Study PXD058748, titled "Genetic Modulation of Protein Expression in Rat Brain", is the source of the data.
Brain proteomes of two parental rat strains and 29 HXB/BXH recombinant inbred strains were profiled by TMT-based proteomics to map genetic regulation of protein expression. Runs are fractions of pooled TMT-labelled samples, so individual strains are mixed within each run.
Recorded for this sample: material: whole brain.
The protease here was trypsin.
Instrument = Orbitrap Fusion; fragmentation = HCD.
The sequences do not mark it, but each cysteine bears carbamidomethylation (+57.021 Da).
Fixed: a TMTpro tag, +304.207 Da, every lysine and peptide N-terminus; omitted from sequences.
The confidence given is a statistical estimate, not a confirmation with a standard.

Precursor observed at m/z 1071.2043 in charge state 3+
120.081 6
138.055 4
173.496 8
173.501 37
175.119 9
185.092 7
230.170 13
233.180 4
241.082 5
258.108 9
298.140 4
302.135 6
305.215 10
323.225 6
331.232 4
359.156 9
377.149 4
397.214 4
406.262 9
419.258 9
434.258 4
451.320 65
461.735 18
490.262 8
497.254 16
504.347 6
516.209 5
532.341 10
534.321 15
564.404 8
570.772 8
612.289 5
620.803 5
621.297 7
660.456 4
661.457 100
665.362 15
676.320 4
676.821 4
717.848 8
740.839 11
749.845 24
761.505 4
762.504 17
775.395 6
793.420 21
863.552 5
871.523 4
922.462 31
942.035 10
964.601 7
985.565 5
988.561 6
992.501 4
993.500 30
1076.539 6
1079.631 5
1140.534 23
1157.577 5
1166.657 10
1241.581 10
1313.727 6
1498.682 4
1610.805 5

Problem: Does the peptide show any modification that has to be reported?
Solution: Yes. Modification(s): oxidation on M7.

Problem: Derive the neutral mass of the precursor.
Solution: It is 3210.591 Da, since (m/z − 1.00728) × 3 gives that value.

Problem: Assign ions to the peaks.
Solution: 120.081 = imm F, 258.108 = internal QE, 302.135 = internal VSD, 305.215 = tag ion, 331.232 = y3(2+), 359.156 = internal TQE, 377.149 = internal M[Oxidation]TQ, 406.262 = b1, 451.320 = y1, 534.321 = b2, 564.404 = y2, 661.457 = y3, 665.362 = b3, 762.504 = y4, 793.420 = b4, 863.552 = y5, 922.462 = b5, 964.601 = y6, 993.500 = b6, 1076.539 = b7-64, 1079.631 = y7, 1140.534 = b7, 1166.657 = y8, 1241.581 = b8, 1313.727 = y9, 1498.682 = b10

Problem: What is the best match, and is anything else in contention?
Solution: TQMQEAM[Oxidation]TQEVSDVFSDTTTPIK, probability 0.99

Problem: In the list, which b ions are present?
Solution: b1, b2, b3, b4, b5, b6, b7, b8 and b10.

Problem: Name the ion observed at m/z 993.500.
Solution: m/z 993.500 corresponds to b6, i.e. the first 6 residues (TQMQEA), charge 1+.

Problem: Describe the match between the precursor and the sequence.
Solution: From the calculated m/z, 1071.2047, an error of -0.3 ppm follows.

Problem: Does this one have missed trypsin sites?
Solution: No.